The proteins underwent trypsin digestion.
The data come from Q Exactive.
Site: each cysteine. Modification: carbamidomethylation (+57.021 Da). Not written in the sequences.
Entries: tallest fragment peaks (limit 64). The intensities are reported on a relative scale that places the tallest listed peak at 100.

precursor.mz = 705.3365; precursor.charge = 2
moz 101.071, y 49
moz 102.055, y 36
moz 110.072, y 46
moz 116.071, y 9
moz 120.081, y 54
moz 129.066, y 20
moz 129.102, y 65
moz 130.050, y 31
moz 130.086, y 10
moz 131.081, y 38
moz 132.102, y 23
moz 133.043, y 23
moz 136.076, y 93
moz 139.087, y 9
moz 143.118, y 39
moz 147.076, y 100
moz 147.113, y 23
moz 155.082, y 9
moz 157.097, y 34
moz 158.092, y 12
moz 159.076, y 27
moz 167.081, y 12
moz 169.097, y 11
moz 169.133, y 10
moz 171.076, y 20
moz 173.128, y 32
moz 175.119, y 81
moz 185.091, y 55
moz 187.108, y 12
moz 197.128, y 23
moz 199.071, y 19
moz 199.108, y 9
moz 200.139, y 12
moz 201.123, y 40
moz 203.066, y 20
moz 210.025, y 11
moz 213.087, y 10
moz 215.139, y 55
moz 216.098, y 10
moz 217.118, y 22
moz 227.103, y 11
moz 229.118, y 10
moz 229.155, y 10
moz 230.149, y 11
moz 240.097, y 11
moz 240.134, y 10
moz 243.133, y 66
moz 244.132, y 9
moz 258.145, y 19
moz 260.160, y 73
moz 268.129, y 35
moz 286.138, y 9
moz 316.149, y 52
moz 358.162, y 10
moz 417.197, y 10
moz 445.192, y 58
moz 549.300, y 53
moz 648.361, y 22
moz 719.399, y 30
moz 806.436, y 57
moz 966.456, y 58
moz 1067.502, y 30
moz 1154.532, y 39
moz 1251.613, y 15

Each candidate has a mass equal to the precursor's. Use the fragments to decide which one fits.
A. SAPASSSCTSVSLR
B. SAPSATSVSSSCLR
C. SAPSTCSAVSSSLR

C

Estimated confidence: very high
Peak assignments: 131.081 (a2), 133.043 (C(cam) immonium), 158.092 (y1-NH3), 159.076 (b2), 175.119 (y1), 240.134 (int(SAV-H2O)), 258.145 (int(SAV)), 268.129 (int(PST-H2O)), 286.138 (int(PST)), 549.300 (y5), 648.361 (y6), 719.399 (y7), 806.436 (y8), 966.456 (y9), 1067.502 (y10), 1154.532 (y11), 1251.613 (y12)